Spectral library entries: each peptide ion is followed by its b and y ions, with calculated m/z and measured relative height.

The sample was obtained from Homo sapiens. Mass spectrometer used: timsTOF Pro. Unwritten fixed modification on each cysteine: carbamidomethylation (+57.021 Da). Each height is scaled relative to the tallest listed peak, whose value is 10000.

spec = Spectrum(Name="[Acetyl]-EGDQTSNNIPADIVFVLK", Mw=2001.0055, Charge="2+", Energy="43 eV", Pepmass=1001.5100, peaks=[
    (260.197, 7310, "y2"),
    (344.109, 3035, "b3"),
    (359.265, 2966, "y3"),
    (472.167, 8896, "b4"),
    (506.334, 9312, "y4"),
    (573.215, 6895, "b5"),
    (605.402, 4827, "y5"),
    (660.247, 3311, "b6"),
    (718.486, 1586, "y6"),
    (774.290, 5864, "b7"),
    (833.513, 2137, "y7"),
    (888.333, 4346, "b8"),
    (904.550, 6968, "y8"),
    (1001.417, 4346, "b9"),
    (1001.603, 10000, "y9"),
    (1098.470, 3242, "b10"),
    (1114.687, 690, "y10"),
    (1228.730, 3103, "y11"),
    (1429.805, 2069, "y13"),
    (1530.853, 1448, "y14")
])

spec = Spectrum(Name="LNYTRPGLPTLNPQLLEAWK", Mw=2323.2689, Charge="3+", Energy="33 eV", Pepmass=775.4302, peaks=[
    (228.134, 2103, "b2"),
    (333.192, 2301, "y2"),
    (391.198, 2341, "b3"),
    (404.229, 3333, "y3"),
    (444.253, 436, "y7++"),
    (458.256, 3174, "b8++"),
    (492.245, 992, "b4"),
    (492.779, 10000, "y8++"),
    (506.782, 5078, "b9++"),
    (533.272, 4443, "y4"),
    (549.801, 4722, "y9++"),
    (557.306, 8057, "b10++"),
    (606.343, 2620, "y10++"),
    (613.848, 5039, "b11++"),
    (646.356, 2778, "y5"),
    (648.346, 2698, "b5"),
    (656.867, 1428, "y11++"),
    (670.870, 2620, "b12++"),
    (705.393, 3809, "y12++"),
    (719.396, 1071, "b13++"),
    (759.440, 4048, "y6"),
    (761.935, 1746, "y13++"),
    (802.421, 2380, "b7"),
    (838.972, 2500, "y15++"),
    (839.967, 1865, "b15++"),
    (887.499, 1945, "y7"),
    (915.505, 3809, "b8"),
    (917.023, 2460, "y16++"),
    (961.031, 1151, "b17++"),
    (967.547, 2739, "y17++"),
    (984.551, 5000, "y8"),
    (1049.078, 3967, "y18++"),
    (1098.594, 3293, "y9"),
    (1106.100, 3174, "y19++"),
    (1113.605, 1707, "b10"),
    (1211.678, 2539, "y10"),
    (1226.689, 912, "b11"),
    (1340.732, 3293, "b12"),
    (1565.844, 1945, "b14")
])

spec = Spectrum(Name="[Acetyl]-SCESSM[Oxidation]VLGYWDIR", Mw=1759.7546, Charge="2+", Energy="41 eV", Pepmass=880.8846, peaks=[
    (288.203, 2910, "y2"),
    (290.081, 2263, "b2"),
    (403.230, 2886, "y3"),
    (419.123, 2837, "b3"),
    (506.155, 4204, "b4"),
    (589.309, 2935, "y4"),
    (593.187, 1443, "b5"),
    (740.223, 2090, "b6"),
    (752.373, 3010, "y5"),
    (809.394, 10000, "y6"),
    (839.291, 1692, "b7"),
    (922.478, 3730, "y7"),
    (952.375, 1045, "b8"),
    (1009.396, 597, "b9"),
    (1021.547, 547, "y8"),
    (1168.582, 1094, "y9"),
    (1172.460, 746, "b10"),
    (1255.614, 1318, "y10"),
    (1342.646, 597, "y11"),
    (1471.689, 249, "y12")
])

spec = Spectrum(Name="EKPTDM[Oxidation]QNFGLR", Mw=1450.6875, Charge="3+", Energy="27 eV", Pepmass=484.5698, peaks=[
    (288.203, 1825, "y2"),
    (345.224, 7832, "y3"),
    (492.293, 10000, "y4"),
    (549.256, 2433, "y9++"),
    (554.242, 2700, "b9++"),
    (571.272, 3003, "b5"),
    (597.782, 4182, "y10++"),
    (606.336, 9697, "y5"),
    (661.830, 798, "y11++"),
    (718.308, 1674, "b6"),
    (734.394, 1635, "y6"),
    (846.366, 494, "b7"),
    (881.430, 418, "y7"),
    (960.409, 2167, "b8"),
    (996.457, 989, "y8"),
    (1097.504, 950, "y9")
])

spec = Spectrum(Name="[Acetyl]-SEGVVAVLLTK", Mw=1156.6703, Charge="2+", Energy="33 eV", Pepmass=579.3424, peaks=[
    (259.092, 7715, "b2"),
    (316.114, 8286, "b3"),
    (415.182, 4143, "b4"),
    (474.329, 7002, "y4"),
    (573.397, 3857, "y5"),
    (585.288, 1714, "b6"),
    (644.434, 10000, "y6"),
    (684.356, 4856, "b7"),
    (743.503, 8428, "y7"),
    (842.571, 5430, "y8"),
    (899.592, 8145, "y9")
])

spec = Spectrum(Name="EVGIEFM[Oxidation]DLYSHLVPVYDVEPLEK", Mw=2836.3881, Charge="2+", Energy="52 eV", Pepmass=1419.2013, peaks=[
    (486.292, 5493, "y4"),
    (714.403, 6055, "y6"),
    (829.430, 9575, "y7"),
    (1188.615, 2957, "y10"),
    (1213.545, 3662, "b10"),
    (1400.767, 10000, "y12"),
    (1550.720, 1409, "b13")
])

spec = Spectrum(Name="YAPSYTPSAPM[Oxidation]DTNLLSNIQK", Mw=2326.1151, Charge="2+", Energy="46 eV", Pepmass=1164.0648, peaks=[
    (235.108, 3008, "b2"),
    (332.160, 3716, "b3"),
    (388.255, 2478, "y3"),
    (419.193, 2124, "b4"),
    (502.298, 8848, "y4"),
    (582.256, 4868, "b5"),
    (589.330, 4424, "y5"),
    (683.304, 10000, "b6"),
    (702.414, 4160, "y6"),
    (780.356, 4778, "b7"),
    (867.388, 3806, "b8"),
    (929.541, 4602, "y8"),
    (938.425, 6724, "b9"),
    (1030.589, 3982, "y9"),
    (1182.514, 6016, "b11"),
    (1389.704, 4248, "y12"),
    (1644.826, 1416, "y15")
])

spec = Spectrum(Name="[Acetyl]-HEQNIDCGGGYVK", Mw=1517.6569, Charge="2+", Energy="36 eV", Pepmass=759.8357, peaks=[
    (246.181, 10000, "y2"),
    (309.119, 8862, "b2"),
    (409.245, 8735, "y3"),
    (437.178, 3164, "b3"),
    (523.287, 8608, "y5"),
    (551.221, 5947, "b4"),
    (580.309, 4558, "y6"),
    (664.305, 3545, "b5"),
    (740.340, 8481, "y7"),
    (779.332, 5947, "b6"),
    (855.367, 7720, "y8"),
    (939.362, 3418, "b7"),
    (968.451, 5571, "y9"),
    (996.384, 3037, "b8"),
    (1053.405, 5063, "b9"),
    (1082.494, 4558, "y10"),
    (1110.427, 3545, "b10"),
    (1210.552, 7344, "y11"),
    (1339.595, 3037, "y12")
])

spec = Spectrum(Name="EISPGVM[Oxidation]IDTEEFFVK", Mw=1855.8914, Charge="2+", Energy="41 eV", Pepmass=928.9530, peaks=[
    (393.250, 5474, "y3"),
    (484.240, 10000, "b5"),
    (583.309, 2737, "b6"),
    (669.361, 5474, "y5"),
    (798.403, 4631, "y6"),
    (1014.478, 2211, "y8"),
    (1274.597, 5894, "y10")
])

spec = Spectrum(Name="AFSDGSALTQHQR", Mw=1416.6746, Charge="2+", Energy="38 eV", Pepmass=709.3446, peaks=[
    (303.178, 3135, "y2"),
    (440.236, 4153, "y3"),
    (478.193, 4915, "b5"),
    (565.225, 3389, "b6"),
    (636.262, 3052, "b7"),
    (669.343, 10000, "y5"),
    (782.427, 2288, "y6"),
    (853.464, 3899, "y7"),
    (940.496, 6016, "y8"),
    (997.517, 4407, "y9"),
    (1112.544, 2627, "y10"),
    (1199.576, 2627, "y11")
])

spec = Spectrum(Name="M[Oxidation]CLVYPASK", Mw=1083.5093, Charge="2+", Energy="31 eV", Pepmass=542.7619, peaks=[
    (234.145, 2301, "y2"),
    (305.182, 1799, "y3"),
    (308.073, 2595, "b2"),
    (402.235, 10000, "y4"),
    (421.157, 3274, "b3"),
    (520.226, 2242, "b4"),
    (565.298, 8232, "y5"),
    (664.366, 4719, "y6"),
    (683.289, 1652, "b5"),
    (777.451, 3982, "y7"),
    (780.342, 737, "b6"),
    (851.379, 2183, "b7"),
    (937.481, 2861, "y8")
])

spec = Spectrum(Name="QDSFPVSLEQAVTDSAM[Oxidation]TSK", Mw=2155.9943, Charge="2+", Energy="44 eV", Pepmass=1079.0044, peaks=[
    (244.093, 4380, "b2"),
    (331.125, 3213, "b3"),
    (335.193, 4963, "y3"),
    (478.193, 10000, "b4"),
    (482.228, 4160, "y4"),
    (553.265, 3650, "y5"),
    (575.246, 3650, "b5"),
    (640.297, 4087, "y6"),
    (674.314, 4380, "b6"),
    (755.324, 803, "y7"),
    (761.346, 2773, "b7"),
    (856.372, 5034, "y8"),
    (874.430, 3213, "b8"),
    (955.440, 1678, "y9"),
    (1003.473, 5327, "b9"),
    (1026.477, 3870, "y10"),
    (1131.532, 1606, "b10"),
    (1154.536, 3503, "y11"),
    (1202.569, 1970, "b11"),
    (1283.578, 803, "y12"),
    (1301.637, 4087, "b12"),
    (1396.662, 2847, "y13"),
    (1483.694, 730, "y14")
])

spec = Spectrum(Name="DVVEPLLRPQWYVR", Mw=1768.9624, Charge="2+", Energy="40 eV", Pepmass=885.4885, peaks=[
    (274.187, 5415, "y2"),
    (314.171, 6328, "b3"),
    (437.251, 10000, "y3"),
    (443.214, 2018, "b4"),
    (540.266, 4404, "b5"),
    (623.330, 5044, "y4"),
    (653.350, 3486, "b6"),
    (848.441, 4863, "y6"),
    (922.536, 4495, "b8")
])